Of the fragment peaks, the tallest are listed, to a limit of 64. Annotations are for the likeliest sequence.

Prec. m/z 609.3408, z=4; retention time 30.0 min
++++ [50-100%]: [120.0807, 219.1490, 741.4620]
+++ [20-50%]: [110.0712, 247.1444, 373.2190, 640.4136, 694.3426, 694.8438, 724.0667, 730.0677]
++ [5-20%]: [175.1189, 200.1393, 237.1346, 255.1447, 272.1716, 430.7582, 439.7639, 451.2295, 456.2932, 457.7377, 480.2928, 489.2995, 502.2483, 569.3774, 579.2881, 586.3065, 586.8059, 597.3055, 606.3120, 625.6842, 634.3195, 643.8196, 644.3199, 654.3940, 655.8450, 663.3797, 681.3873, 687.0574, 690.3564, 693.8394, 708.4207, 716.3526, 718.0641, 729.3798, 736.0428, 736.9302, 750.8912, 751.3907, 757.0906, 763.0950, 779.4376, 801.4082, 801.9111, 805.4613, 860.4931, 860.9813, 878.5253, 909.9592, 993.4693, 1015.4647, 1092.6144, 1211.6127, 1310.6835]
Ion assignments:
y1 +R	175.1189
y2 +P	272.1716
y4 +AI	456.2932
y5 +L	569.3774
y6 +A	640.4136
y7 +T	741.4620
y8 +H	878.5253
y8++	439.7639
y9++ +V	489.2995
y10 +D	1092.6144
y13++ +PLL	708.4207
y14++ +G	736.9302
y15++ +H	805.4613
y17+++ +HQ	625.6842
y18+++ +L	663.3797
y19+++ +A	687.0574
y20+++ +E	730.0677
y21+++ +V	763.0950
b2 +FV	247.1444
b13++	729.3798
y2-NH3	255.1447
y8-H2O++	430.7582
y9-H2O++	480.2928
y16-NH3++	860.9813
a2	219.1490
int. VH	237.1346
int. EALH	451.2295
Imm-H	110.0712
Imm-F	120.0807
Suggested sequence: FVEALHQHGPLLDVHTALAIPR
P(correct): 99%
Close rivals: none
Modified residues: none | Elemental formula: C112H176N32O29 | Calculated monoisotopic mass: 2433.3281 Da | Explained intensity: 62% | Bonds covered: 17 of 21 | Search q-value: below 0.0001

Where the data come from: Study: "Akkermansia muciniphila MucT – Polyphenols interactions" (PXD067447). The biological source of the sample is Akkermansia muciniphila ATCC BAA-835. Recorded for this sample: strain: MucT (ATCC BAA-835); material: cells; medium: basal medium; treatment: vehicle control; time: 21 h. Enzyme used for proteolysis: trypsin. Spectra from Orbitrap Exploris 480, fragmentation method HCD.